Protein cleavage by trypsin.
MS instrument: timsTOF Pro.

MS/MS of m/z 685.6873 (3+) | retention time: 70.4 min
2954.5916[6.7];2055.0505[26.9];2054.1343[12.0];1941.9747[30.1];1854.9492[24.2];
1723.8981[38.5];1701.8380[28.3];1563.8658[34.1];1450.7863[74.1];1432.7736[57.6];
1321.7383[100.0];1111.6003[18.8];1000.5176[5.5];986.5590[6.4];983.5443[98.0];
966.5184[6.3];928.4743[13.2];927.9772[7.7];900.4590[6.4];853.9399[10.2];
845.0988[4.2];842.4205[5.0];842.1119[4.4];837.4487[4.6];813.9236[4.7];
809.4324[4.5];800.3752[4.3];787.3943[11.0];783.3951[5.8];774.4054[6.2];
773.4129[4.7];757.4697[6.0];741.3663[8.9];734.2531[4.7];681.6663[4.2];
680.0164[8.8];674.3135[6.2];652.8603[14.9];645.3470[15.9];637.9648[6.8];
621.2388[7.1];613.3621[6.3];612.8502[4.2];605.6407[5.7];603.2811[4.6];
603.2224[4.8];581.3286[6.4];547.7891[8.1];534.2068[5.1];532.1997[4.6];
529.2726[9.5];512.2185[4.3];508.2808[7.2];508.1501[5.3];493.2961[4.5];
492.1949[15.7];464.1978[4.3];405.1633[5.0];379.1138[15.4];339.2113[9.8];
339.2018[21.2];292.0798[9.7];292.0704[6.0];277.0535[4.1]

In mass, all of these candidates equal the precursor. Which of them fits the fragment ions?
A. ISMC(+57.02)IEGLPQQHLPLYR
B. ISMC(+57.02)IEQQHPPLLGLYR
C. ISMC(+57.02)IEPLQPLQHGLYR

C, i.e. ISMC(+57.02)IEPLQPLQHGLYR.

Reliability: secure
Fragment annotation: 1321.7383: y11, 983.5443: y8, 1450.7863: y12, 1432.7736: y12-H2O, 1723.8981: y14, 1563.8658: y13, 1941.9747: y16, 2055.0505: precursor, 1854.9492: y15, 339.2018: PLQ internal, 1111.6003: y9, 645.3470: y5, 492.1949: b4, 379.1138: SMC(+57.02) internal, 652.8603: y11-NH3++, 928.4743: y15++ 13C, 853.9399: y14-NH3++, 292.0798: MC(+57.02) internal, 680.0164: precursor-NH3+++, 547.7891: y9-NH3++, 927.9772: y15++, 966.5184: y8-NH3, 534.2068: MC(+57.02)IE internal, 405.1633: MC(+57.02)I internal, 773.4129: y6, 464.1978: a4, 612.8502: y10++